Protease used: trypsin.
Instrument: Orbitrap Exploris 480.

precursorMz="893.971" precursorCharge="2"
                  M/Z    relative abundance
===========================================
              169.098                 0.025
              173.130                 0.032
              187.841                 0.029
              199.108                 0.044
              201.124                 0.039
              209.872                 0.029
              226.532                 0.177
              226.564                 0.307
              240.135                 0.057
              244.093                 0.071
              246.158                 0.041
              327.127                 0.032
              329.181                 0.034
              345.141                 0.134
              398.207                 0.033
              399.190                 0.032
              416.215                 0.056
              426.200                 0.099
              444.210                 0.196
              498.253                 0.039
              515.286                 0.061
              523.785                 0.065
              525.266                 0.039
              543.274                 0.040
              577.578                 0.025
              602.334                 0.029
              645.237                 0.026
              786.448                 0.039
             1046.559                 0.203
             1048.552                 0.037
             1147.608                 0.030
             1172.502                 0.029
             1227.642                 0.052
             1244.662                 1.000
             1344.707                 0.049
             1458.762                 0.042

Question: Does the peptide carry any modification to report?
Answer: None to report.

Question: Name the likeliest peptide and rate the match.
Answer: VTGADVPTPYAINLEAR (confidence 0.99)

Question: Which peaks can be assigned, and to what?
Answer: 173.130 a2, 199.108 int(PT), 201.124 b2, 240.135 b3-18, 244.093 int(GAD), 246.158 y2, 329.181 b4, 345.141 int(TGAD), 416.215 a5, 426.200 b5-18, 444.210 b5, 515.286 a6, 523.785 y9^2, 525.266 b6-18, 543.274 b6, 786.448 y7, 1046.559 y9, 1147.608 y10, 1227.642 y11-17, 1244.662 y11, 1458.762 y13

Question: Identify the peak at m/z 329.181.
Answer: The identity of the m/z 329.181 peak is b4: the first 4 residues (VTGA), charge 1+.

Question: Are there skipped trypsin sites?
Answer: None.

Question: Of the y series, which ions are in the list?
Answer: y2, y7, y9, y10, y11 and y13.

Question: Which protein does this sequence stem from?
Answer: Pyruvate dehydrogenase E1 component subunit beta (FOMPIDRAFT_1046783, S8EHS1, Fomitopsis schrenkii), residues 334 to 350.